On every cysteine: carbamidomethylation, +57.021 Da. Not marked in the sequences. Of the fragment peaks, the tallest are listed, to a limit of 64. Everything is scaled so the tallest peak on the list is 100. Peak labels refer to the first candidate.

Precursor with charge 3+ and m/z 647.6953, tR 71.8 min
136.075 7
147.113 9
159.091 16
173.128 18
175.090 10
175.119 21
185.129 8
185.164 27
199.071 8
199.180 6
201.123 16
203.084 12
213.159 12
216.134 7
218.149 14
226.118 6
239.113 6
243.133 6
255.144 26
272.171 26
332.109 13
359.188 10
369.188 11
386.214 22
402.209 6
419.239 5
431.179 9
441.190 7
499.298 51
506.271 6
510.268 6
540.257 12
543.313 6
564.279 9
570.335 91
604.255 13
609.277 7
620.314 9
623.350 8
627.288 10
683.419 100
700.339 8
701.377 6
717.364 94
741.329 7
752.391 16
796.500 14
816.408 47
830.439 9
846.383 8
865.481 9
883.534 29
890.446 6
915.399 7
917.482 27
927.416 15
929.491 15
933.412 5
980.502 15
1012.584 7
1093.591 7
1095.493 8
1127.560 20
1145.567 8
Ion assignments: 173.128: LS-CO internal; 175.119: y1; 185.129: LA internal; 185.164: a2; 201.123: LS internal; 213.159: b2; 216.134: SK internal; 243.133: IE internal; 255.144: y2-NH3; 272.171: y2; 369.188: y3-NH3; 386.214: y3; 499.298: y4; 543.313: b5; 564.279: b11-H2O++; 570.335: y5; 683.419: y6; 701.377: b7; 796.500: y7; 816.408: b8; 883.534: y8; 929.491: b9; 1012.584: y9; 1127.560: b11-H2O; 1145.567: b11
Best hit: VLSKDSADIESILALNPR - firm
Monoisotopic mass: 1940.0579 Da
Protein match: Dihydropyrimidine dehydrogenase [NADP(+)] (DPYD, Q12882)
Organism: Homo sapiens
Order not shown by the fragments: V1-L2, S3-D5, S6-A7

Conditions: Biological source: Homo sapiens. Sample conditions: clinical group: rheumatoid arthritis; material: CD14+ monocytes; method: LC-MS/MS Q Exactive. Fragment ions were generated by HCD.